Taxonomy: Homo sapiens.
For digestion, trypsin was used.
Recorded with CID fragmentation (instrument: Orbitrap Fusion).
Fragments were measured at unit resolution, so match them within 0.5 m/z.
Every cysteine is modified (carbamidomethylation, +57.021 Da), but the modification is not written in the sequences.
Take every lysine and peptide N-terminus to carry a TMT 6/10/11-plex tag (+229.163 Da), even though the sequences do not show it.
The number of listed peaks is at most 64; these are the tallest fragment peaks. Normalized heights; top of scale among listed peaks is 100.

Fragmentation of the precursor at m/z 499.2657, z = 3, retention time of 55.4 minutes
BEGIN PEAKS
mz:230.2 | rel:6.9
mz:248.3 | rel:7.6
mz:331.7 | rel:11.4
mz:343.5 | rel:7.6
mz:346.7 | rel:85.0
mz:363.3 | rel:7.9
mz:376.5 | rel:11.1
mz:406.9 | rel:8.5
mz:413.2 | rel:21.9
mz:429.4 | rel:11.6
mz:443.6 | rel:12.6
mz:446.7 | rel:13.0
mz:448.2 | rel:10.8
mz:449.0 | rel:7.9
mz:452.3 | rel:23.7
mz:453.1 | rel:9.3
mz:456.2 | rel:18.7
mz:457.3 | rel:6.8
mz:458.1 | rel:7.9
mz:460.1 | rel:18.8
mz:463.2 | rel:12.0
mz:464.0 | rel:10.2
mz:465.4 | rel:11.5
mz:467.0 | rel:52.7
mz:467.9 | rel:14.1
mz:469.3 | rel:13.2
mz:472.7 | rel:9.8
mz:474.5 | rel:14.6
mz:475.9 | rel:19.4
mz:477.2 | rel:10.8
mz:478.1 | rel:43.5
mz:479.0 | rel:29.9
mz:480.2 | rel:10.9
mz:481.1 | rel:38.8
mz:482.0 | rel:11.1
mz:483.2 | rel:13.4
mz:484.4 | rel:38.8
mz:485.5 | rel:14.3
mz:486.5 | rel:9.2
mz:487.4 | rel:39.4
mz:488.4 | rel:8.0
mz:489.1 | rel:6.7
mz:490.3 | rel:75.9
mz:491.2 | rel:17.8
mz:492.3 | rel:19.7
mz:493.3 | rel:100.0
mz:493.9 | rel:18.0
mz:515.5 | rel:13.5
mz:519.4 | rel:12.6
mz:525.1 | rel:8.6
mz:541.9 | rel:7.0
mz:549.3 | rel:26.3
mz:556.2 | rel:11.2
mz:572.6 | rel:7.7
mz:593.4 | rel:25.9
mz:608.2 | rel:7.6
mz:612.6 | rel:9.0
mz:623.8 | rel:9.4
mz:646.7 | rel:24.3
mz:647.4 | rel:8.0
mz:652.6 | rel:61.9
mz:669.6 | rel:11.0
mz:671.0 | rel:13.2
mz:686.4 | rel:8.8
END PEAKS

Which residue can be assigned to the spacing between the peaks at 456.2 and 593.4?
The observed gap, 137.2, agrees with the residue mass of histidine (H), 137.1.

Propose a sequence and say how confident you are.
LLHCGHTICR (95%)

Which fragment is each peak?
ion	m/z
y6-H2O²⁺	363.3
y3	448.2
y7²⁺	452.3
b2	456.2
b2 13C	457.3
b6²⁺	474.5
parent-H2O³⁺	493.3
y4	549.3
b3	593.4
b9-H2O²⁺	652.6
y5	686.4

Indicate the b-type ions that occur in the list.
b2, b3 and b6.

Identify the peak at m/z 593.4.
The m/z 593.4 peak is b3, meaning the first 3 residues (LLH), charge 1+.

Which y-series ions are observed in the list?
y3, y4, y5 and y7.